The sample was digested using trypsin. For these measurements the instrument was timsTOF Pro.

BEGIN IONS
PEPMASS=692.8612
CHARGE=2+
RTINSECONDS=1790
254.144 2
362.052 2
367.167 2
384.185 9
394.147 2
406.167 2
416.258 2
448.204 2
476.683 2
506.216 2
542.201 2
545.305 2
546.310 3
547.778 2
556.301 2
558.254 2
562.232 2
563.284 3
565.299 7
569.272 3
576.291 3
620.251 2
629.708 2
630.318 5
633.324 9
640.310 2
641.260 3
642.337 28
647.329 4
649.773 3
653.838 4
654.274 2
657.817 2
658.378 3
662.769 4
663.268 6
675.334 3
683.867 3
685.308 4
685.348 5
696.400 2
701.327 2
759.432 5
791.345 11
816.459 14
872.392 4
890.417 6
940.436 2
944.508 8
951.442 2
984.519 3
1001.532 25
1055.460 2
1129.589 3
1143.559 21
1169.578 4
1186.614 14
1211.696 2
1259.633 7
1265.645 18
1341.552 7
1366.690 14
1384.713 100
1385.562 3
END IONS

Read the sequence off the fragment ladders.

For the precursor at m/z 692.8612 in charge state 2+, the neutral mass is 1383.708 Da.

y ions, from the C-terminus, starting at water plus a proton (19.018):
y? 416.258: +397.240 = unidentified residues
y? 545.305: +129.047 = E
y? 658.378: +113.073 = L/I
y? 759.432: +101.054 = T
y? 816.459: +57.027 = G
y? 944.508: +128.049 = Q
y? 1001.532: +57.024 = G
y? 1129.589: +128.057 = Q
y? 1186.614: +57.025 = G
From the last y ion up to MH+: 198.10 = tentatively P + T, order unknown

b series (read from the N-terminus; start 1.007, a proton):
b? 384.185: +383.178 = unidentified residues
b? 569.272: +185.087 = tentatively A + N, or G + Q, order unknown

That gives <198.10>GQGQGTLE<397.240>; these steps do not settle the rest. Mass does not tell L from I, so L stands for either.

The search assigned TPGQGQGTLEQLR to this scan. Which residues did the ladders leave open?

TP weighs 198.100, for the gap of 198.10.
QLR weighs 397.244, for the gap of 397.240.
Peptide mass: 1383.711 Da (calculated).

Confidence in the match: 99%
What each peak is:
416.258 y3
545.305 y4
658.378 y5
759.432 y6
816.459 y7
944.508 y8
1001.532 y9
1129.589 y10
565.299 y10++
1186.614 y11
642.337 y12++
384.185 b4
569.272 b6
984.519 y9-NH3
556.301 y10-H2O++
1169.578 y11-NH3
1265.645 y12-H2O
633.324 y12-H2O++
951.442 b10-H2O
1384.713 precursor